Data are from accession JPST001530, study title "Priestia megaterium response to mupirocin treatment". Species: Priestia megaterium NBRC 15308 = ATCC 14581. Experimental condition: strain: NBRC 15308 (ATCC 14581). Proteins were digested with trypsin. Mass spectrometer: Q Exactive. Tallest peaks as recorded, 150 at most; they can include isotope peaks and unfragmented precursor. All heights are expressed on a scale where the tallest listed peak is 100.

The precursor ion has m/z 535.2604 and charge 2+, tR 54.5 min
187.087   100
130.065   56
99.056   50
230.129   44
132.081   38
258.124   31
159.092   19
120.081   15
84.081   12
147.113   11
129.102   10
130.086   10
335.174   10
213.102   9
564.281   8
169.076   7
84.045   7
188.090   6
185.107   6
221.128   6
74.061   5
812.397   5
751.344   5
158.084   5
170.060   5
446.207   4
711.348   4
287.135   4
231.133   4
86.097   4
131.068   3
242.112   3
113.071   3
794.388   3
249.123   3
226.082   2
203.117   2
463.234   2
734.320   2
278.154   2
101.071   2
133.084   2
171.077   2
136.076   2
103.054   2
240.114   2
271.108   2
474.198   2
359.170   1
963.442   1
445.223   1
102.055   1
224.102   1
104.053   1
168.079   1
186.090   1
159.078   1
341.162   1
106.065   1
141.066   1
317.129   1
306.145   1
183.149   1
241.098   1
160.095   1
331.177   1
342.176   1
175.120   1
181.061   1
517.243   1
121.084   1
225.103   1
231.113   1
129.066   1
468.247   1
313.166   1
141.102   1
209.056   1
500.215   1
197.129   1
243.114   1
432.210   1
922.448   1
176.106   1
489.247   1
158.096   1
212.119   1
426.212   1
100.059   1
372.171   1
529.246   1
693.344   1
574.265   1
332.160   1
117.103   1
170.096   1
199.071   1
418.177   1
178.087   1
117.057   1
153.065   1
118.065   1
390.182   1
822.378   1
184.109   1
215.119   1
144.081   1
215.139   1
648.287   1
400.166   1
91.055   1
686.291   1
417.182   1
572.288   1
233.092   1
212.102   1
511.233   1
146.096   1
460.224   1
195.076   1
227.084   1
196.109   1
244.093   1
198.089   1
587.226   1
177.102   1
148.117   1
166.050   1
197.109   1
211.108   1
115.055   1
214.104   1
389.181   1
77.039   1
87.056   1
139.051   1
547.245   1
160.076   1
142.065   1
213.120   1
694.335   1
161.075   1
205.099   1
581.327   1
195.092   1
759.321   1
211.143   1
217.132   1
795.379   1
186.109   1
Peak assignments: 230.13 a2, 258.12 b2, 159.09 imm(W), 120.08 imm(F), 84.08 imm(K-NH3), 147.11 y1, 129.10 y1-H2O, 130.09 y1-NH3, 335.17 y3, 564.28 y5, 84.05 imm(Q-NH3), 74.06 imm(T), 812.40 y7, 446.21 y4-NH3, 711.35 y6, 287.14 int TQG, 231.13 a2 13C, 794.39 y7-H2O, 463.23 y4, 278.15 y2, 101.07 imm(Q), 240.11 b2-H2O, 359.17 b3, 445.22 y4-H2O, 104.05 imm(M), 341.16 b3-H2O, 317.13 int QGM, 160.10 imm(W) 13C, 331.18 a3, 121.08 imm(F) 13C, 693.34 y6-H2O, 418.18 int TQGM, 148.12 y1 13C
Potential peptides:
1) AWTFTQGMK - 0.98
PTMs: none; Mass error: -0.0 ppm; Bond coverage: 7 of 8; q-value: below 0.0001; Protein: Ribosome-binding ATPase YchF (ychF, A0A0B6ALM3); Protein positions: 295-303; Species: Priestia megaterium; Order not shown by the fragments: A1-W2